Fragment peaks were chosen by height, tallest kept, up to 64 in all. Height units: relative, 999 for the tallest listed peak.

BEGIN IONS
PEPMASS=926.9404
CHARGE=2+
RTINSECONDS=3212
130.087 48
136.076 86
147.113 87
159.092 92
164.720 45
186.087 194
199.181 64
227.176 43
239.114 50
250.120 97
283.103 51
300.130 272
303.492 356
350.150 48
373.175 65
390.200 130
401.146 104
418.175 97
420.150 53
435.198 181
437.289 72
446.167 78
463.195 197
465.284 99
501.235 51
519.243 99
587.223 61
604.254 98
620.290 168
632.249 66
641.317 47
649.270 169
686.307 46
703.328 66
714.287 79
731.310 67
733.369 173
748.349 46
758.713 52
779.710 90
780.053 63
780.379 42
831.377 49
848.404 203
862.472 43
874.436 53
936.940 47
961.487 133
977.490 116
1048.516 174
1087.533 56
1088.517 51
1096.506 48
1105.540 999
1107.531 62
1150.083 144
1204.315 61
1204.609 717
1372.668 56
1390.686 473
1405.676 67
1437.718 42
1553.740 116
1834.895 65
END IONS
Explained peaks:
130.087 y1-17
136.076 immonium Y
147.113 y1
159.092 immonium W
186.087 b2
283.103 b3-17
300.130 b3
350.150 internal YW
373.175 y3-17
390.200 y3
435.198 a4
446.167 b4-17
463.195 b4
501.235 y4-18
519.243 y4
620.290 y5
632.249 b5-17
649.270 b5
731.310 b6-17
733.369 y6
748.349 b6
831.377 y7-17
848.404 y7
961.487 y8
1048.516 y9
1087.533 y10-18
1088.517 y10-17
1105.540 y10
1204.609 y11
1372.668 y12-18
1390.686 y12
1553.740 y13
Rank 1: ANNYWVGSIDLTENEK
Match confidence: 0.99
Modified residues: none; Molecular formula: C81H121N21O29; Precursor error: +1.3 ppm; Explained intensity: 69%; Cleavages seen: 13 of 15; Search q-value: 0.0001; Protein match: Dihydropteridine reductase (Dhpr, Q9VSU6); Residues: 25-40; Organism: Drosophila melanogaster; Neutral mass: 1851.866 Da; Order not shown by the fragments: A1-N2, N14-E15

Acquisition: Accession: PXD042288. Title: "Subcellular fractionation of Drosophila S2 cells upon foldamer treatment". The biological source of the sample is Drosophila melanogaster. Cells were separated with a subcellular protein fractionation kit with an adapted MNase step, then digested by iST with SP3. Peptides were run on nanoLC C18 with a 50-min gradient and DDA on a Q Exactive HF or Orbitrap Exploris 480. Recorded for this sample: material: cultured cells; medium: Schneider's Drosophila medium; time: 48 h. Proteins were proteolysed with trypsin. Run on Q Exactive HF, fragmented with HCD.